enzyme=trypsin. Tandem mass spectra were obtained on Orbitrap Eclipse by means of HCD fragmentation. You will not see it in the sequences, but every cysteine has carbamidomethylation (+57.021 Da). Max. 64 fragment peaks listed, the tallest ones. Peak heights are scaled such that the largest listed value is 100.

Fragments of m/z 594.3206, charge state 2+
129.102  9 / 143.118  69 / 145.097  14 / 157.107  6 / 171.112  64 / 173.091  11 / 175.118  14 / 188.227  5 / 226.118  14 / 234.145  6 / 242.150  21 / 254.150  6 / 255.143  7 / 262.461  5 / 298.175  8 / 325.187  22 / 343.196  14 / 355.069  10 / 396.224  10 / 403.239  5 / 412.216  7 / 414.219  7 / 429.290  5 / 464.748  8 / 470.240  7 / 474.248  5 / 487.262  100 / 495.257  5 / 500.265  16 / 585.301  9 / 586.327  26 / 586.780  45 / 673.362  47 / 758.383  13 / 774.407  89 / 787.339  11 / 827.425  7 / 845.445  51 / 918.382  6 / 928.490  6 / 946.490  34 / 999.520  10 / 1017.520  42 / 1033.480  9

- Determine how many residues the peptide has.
  12 residues in total.

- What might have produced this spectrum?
  AVATATSVPSQR
How sure: 99%
Runners-up: none

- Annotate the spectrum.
  143.118 (a2), 145.097 (int AT-CO), 157.107 (y1-H2O), 171.112 (b2), 173.091 (int AT), 175.118 (y1), 242.150 (b3), 325.187 (b4-H2O), 343.196 (b4), 396.224 (b5-H2O), 412.216 (int VPSQ), 414.219 (y8-H2O 2+), 464.748 (y9-H2O 2+), 470.240 (y4-NH3), 487.262 (y4), 500.265 (y10-H2O 2+), 586.327 (y5), 673.362 (y6), 774.407 (y7), 827.425 (y8-H2O), 845.445 (y8), 928.490 (y9-H2O), 946.490 (y9), 999.520 (y10-H2O), 1017.520 (y10)

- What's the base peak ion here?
  mz=487.262; ion=y4; description=the last 4 residues (PSQR), charge 1+

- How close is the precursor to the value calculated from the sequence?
  -3.3 ppm, based on a calculated m/z of 594.3226.

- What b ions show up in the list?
  b2, b3 and b4.